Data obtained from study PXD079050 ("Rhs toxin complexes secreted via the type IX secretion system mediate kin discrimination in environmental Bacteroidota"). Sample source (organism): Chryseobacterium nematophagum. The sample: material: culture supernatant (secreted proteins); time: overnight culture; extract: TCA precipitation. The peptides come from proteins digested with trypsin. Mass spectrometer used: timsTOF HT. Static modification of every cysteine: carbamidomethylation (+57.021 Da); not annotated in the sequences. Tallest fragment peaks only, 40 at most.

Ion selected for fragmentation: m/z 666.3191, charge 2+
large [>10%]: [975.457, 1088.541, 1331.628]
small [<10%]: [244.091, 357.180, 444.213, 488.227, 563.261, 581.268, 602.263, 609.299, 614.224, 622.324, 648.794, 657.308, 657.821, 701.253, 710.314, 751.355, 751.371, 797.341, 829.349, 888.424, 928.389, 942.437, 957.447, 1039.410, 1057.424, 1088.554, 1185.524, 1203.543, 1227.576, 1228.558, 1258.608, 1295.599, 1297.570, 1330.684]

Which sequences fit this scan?
1. NELSHQ[Deamidated]SMEKK	99%

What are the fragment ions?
{"244.091": "b2", "357.180": "b3", "444.213": "b4", "488.227": "y8^2", "563.261": "b5-H2O", "581.268": "b5", "609.299": "y10^2", "622.324": "y5", "657.308": "precursor-H2O^2", "710.314": "b6", "751.371": "y6", "797.341": "b7", "888.424": "y7", "928.389": "b8", "957.447": "y8-H2O", "975.457": "y8", "1039.410": "b9-H2O", "1057.424": "b9", "1088.541": "y9", "1185.524": "b10", "1331.628": "precursor"}

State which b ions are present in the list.
b2, b3, b4, b5, b6, b7, b8, b9 and b10.

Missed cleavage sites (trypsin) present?
Number missed: 1, directly after K10.

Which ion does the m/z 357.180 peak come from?
Assignment for m/z 357.180: b3, i.e. the first 3 residues (NEL), charge 1+.